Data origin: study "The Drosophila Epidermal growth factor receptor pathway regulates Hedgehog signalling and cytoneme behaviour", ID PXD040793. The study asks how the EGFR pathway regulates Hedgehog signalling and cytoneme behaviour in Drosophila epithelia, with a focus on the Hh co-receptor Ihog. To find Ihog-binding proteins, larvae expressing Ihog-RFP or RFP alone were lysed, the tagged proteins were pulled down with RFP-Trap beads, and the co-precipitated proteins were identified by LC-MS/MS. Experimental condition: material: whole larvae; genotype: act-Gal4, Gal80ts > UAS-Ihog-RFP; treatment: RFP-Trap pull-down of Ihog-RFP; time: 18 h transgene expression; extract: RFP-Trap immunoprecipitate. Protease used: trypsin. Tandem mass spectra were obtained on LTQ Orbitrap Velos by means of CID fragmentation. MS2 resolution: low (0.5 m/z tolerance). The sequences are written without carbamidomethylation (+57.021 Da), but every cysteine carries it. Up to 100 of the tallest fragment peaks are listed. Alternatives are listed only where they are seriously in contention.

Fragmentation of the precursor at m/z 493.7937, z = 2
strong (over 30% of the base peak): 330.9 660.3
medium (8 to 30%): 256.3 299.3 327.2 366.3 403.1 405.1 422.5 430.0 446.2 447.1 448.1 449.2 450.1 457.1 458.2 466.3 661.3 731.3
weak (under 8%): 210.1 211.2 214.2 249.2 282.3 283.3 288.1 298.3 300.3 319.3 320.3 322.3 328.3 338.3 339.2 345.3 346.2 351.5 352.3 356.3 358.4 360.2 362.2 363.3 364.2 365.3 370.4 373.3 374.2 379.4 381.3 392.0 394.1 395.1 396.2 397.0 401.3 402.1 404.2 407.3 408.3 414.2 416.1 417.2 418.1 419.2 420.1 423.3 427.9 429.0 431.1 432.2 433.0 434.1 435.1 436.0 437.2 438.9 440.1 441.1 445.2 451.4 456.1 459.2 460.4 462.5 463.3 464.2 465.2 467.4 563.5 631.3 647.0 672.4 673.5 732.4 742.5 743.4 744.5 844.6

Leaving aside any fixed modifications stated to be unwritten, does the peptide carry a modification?
No, there is none to report.

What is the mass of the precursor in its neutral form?
985.573 Da = 2 × (m/z − 1.00728).

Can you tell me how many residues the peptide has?
9 amino acid residues.

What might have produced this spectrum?
AALAPLQFR (99%)

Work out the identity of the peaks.
ion	m/z
y5	660.3
y5++	330.9
y6	731.3
y6++	366.3
y8++	458.2
b3	256.3
b4	327.2
y5 13C	661.3
y6 13C	732.4

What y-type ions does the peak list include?
y5, y6 and y8.